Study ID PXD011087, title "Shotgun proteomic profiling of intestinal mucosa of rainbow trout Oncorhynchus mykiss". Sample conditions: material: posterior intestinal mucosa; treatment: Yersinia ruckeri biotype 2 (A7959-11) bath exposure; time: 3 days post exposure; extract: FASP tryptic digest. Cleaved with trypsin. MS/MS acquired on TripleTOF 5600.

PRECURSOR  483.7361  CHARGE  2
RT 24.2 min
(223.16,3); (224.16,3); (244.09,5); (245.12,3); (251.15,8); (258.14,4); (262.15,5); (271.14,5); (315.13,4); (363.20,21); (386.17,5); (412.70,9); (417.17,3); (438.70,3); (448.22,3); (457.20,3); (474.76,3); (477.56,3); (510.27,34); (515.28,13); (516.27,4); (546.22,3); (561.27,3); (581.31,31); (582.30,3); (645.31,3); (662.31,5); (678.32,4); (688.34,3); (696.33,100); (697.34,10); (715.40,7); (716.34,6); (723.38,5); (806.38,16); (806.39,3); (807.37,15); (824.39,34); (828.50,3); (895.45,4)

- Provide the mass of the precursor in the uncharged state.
  From (m/z − 1.00728) × 2 we get 965.458 Da.

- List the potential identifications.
  - AAQDAFTSR (near certain, 99%)

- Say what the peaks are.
  internal QD at 244.09; y2-17 at 245.12; y2 at 262.15; b3 at 271.14; internal AQD at 315.13; y3 at 363.20; b4 at 386.17; y7^2 at 412.70; y8^2 at 448.22; b5 at 457.20; y4 at 510.27; y5 at 581.31; y6-18 at 678.32; y6 at 696.33; y7-18 at 806.38; y7-17 at 807.37; y7 at 824.39